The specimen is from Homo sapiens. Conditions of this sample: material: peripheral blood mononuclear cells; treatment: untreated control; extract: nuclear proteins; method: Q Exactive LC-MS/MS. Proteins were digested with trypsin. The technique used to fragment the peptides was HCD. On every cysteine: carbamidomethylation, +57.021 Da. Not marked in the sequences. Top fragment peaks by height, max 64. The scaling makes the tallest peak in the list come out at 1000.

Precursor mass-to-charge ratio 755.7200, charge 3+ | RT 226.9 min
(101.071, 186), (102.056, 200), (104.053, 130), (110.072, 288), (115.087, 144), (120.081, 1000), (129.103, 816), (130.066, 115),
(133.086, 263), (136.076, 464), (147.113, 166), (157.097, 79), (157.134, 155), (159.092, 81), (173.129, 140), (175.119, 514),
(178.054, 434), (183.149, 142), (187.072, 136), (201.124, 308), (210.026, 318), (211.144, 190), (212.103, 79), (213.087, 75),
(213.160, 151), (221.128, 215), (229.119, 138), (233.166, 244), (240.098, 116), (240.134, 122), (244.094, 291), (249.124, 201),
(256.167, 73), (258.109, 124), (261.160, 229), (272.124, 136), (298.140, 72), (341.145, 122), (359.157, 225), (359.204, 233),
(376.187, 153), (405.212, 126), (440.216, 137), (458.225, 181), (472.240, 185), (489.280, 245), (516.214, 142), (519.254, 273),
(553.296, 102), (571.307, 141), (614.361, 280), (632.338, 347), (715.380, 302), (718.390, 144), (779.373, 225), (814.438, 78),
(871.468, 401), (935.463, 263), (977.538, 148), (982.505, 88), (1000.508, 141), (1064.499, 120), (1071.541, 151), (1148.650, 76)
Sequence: ISDGVVLFIDAAEGVM[Oxidation]LNTER
Certainty: secure
Modifications: oxidation on M16
Monoisotopic mass: 2264.1358 Da
Bonds covered: 10 of 20
From protein: 116 kDa U5 small nuclear ribonucleoprotein component (EFTUD2, Q15029)
Peak labels:
120.081: immonium F
175.119: y1
871.468: y8-CH4SO
632.338: y5
201.124: b2
715.380: y6-CH4SO
519.254: y4
935.463: y8
779.373: y6
359.157: internal SDGV
102.056: immonium E
472.240: b5
458.225: internal LNTE
376.187: internal FID
1071.541: y10-CH4SO
571.307: b6
1000.508: y9-CH4SO
173.129: a2
272.124: internal DGV
104.053: immonium M
405.212: y3
258.109: internal DAA
1064.499: y9
553.296: b6-H2O
256.167: internal GVV
298.140: b3-H2O